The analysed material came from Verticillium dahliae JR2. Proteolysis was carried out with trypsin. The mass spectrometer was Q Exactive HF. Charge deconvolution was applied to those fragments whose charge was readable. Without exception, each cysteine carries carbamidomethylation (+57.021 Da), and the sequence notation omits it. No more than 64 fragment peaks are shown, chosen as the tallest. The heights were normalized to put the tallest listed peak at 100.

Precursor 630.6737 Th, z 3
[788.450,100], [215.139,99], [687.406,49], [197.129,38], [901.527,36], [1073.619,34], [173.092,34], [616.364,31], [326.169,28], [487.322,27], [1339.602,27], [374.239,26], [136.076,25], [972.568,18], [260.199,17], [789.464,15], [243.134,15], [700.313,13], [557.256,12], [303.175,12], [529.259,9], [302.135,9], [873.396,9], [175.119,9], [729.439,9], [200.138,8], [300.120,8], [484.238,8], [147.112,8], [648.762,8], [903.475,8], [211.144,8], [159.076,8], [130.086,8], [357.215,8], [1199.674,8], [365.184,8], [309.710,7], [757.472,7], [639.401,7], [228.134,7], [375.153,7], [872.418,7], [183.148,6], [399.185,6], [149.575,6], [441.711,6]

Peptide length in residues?
Length: 18 residues.

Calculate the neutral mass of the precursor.
By the relation M = (m/z − 1.00728) × 3, M is 1888.999 Da.

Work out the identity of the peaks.
y(7) = 788.450, a(2) = 215.139, y(6) = 687.406, y(8) = 901.527, y(10) = 1073.619, int TA = 173.092, y(5) = 616.364, b(3)-H2O = 326.169, y(4) = 487.322, y(3) = 374.239, y(9) = 972.568, y(2) = 260.199, b(2) = 243.134, b(7)-H2O = 700.313, int TAE = 302.135, int LN-CO = 200.138, b(5)-H2O = 484.238, y(1) = 147.112, int TG = 159.076, y(1)-NH3 = 130.086, y(3)-NH3 = 357.215, int LN = 228.134, int TGTD = 375.153

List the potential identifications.
EITGTDTVTAITAELNLK (99%)